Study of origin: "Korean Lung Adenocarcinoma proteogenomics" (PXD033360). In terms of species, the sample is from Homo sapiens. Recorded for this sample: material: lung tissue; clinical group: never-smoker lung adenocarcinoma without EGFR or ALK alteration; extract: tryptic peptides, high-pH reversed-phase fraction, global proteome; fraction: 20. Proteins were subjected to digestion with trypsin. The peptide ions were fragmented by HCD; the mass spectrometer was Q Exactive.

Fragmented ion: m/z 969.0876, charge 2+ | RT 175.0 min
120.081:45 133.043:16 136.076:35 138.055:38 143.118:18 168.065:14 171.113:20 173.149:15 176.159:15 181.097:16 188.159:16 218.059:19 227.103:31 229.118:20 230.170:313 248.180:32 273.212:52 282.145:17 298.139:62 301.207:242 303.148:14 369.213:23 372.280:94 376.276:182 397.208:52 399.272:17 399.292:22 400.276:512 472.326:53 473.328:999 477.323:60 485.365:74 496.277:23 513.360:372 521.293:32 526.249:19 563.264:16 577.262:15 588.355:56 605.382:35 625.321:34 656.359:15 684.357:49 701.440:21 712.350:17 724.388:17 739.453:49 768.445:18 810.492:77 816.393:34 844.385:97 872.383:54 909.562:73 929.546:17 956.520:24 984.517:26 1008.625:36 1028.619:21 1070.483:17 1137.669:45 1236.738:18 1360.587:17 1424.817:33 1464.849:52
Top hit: [TMT6plex]-AVIPEAVVEVLDPK[TMT6plex]
Assignment confidence: 0.99
Modifications: a TMT 6/10/11-plex tag on the N-terminus and a TMT 6/10/11-plex tag on K14; Formula: C84[13C]8H155N17[15N]2O25; Calculated mass: 1936.1651 Da; Precursor mass error: -2.3 ppm; Backbone bonds with an ion: 12 of 13; Order taken from the database: P4-E5
Peak assignments: 143.118 internal AV-CO; 171.113 internal AV; 227.103 internal PE; 229.118 internal VE; 230.170 tag ion; 273.212 a1; 298.139 internal PEA; 301.207 b1; 372.280 a2; 376.276 y1; 397.208 internal PEAV; 400.276 b2; 473.328 y2; 485.365 a3; 496.277 internal PEAVV; 513.360 b3; 588.355 y3; 625.321 internal PEAVVE; 701.440 y4; 739.453 b5; 810.492 b6; 909.562 b7; 929.546 y6; 1008.625 b8; 1028.619 y7; 1137.669 b9; 1236.738 b10; 1424.817 y11; 1464.849 b12